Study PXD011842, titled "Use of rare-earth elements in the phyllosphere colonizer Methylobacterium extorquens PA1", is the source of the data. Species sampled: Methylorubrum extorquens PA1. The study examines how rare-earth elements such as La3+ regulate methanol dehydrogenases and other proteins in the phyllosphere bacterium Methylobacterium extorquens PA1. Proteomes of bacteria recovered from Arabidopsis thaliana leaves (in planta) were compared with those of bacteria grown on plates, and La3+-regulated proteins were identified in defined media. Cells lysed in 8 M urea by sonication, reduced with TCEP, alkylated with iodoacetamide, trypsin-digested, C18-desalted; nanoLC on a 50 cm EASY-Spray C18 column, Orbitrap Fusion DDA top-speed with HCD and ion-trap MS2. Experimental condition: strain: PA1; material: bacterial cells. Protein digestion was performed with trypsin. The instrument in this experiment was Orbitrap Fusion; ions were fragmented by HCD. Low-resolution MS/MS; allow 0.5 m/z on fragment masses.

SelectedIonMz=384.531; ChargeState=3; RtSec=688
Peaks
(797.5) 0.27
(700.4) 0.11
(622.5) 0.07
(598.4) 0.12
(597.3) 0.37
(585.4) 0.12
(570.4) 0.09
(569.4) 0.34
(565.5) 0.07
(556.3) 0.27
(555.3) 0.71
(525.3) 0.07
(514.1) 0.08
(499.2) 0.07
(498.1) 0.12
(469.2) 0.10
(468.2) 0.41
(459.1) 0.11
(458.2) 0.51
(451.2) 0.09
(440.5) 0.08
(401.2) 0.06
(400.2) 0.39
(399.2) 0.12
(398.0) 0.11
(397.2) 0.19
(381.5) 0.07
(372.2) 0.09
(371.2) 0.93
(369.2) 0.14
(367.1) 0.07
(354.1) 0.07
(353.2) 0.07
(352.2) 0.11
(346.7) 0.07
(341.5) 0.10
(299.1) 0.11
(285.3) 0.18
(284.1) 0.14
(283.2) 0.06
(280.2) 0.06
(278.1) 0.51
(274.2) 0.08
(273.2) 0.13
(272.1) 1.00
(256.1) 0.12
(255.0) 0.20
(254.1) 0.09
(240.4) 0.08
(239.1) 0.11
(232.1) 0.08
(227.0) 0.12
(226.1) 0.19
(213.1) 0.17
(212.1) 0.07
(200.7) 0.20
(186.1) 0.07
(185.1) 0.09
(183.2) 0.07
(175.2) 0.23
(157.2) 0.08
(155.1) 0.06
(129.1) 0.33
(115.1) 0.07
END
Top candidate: VRDPEPGEPR
P(correct): 0.99
Elemental formula: C48H78N16O17
Monoisotopic mass: 1150.5731 Da
Share of listed intensity explained: 53%
Cleavages seen: 7 of 9
Neutral mass: 1150.571 Da
Order not shown by the fragments: V1-R2, G7-E8
Peak identities: 129.1 b2^2, 175.2 y1, 239.1 b2-NH3, 272.1 y2, 278.1 y5^2, 299.1 b5^2, 354.1 b3-NH3, 371.2 b3, 372.2 b3 M+1, 451.2 b4-NH3, 458.2 y4, 459.1 y4 M+1, 468.2 b4, 469.2 b4 M+1, 555.3 y5, 556.3 y5 M+1, 597.3 b5, 598.4 b5 M+1